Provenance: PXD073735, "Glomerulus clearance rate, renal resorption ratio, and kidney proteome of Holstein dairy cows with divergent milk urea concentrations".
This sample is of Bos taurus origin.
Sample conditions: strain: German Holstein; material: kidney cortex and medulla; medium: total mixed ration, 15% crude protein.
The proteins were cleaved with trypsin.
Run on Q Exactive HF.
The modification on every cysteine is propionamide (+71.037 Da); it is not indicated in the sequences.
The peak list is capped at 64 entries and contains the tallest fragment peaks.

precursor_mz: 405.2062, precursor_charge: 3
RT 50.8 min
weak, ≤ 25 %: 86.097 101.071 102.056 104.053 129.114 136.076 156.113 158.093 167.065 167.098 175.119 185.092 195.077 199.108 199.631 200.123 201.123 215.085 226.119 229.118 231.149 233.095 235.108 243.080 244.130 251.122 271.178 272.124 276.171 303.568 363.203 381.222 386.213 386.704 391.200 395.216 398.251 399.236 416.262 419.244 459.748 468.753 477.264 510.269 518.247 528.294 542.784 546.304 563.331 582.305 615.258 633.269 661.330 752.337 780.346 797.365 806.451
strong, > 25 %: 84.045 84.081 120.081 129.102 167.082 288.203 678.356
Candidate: EMFKDFQLR, probability 99%
Mods: none; Formula: C55H84N14O15S; Precursor error: +0.5 ppm; Intensity explained: 64%; Backbone bonds with an ion: 8 of 8; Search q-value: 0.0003; Protein's organism: Bos taurus; Order not shown by the fragments: none
Labelled peaks:
m/z 84.045: immonium E-H2O
m/z 84.081: immonium K-NH3
m/z 86.097: immonium L/I
m/z 101.071: immonium Q
m/z 102.056: a1
m/z 104.053: immonium M
m/z 120.081: immonium F
m/z 129.114: immonium R
m/z 158.093: y1-NH3
m/z 175.119: y1
m/z 200.123: y3-NH3^2+
m/z 233.095: a2
m/z 243.080: b2-H2O
m/z 244.130: internal-KD
m/z 271.178: y2-NH3
m/z 276.171: internal-FK
m/z 288.203: y2
m/z 391.200: internal-FKD
m/z 395.216: y6-NH3^2+
m/z 398.251: y3-H2O
m/z 399.236: y3-NH3
m/z 416.262: y3
m/z 468.753: y7-NH3^2+
m/z 477.264: y7^2+
m/z 518.247: b4-H2O
m/z 542.784: y8^2+
m/z 546.304: y4-NH3
m/z 563.331: y4
m/z 633.269: b5-H2O
m/z 661.330: y5-NH3
m/z 678.356: y5
m/z 780.346: b6-H2O
m/z 806.451: y6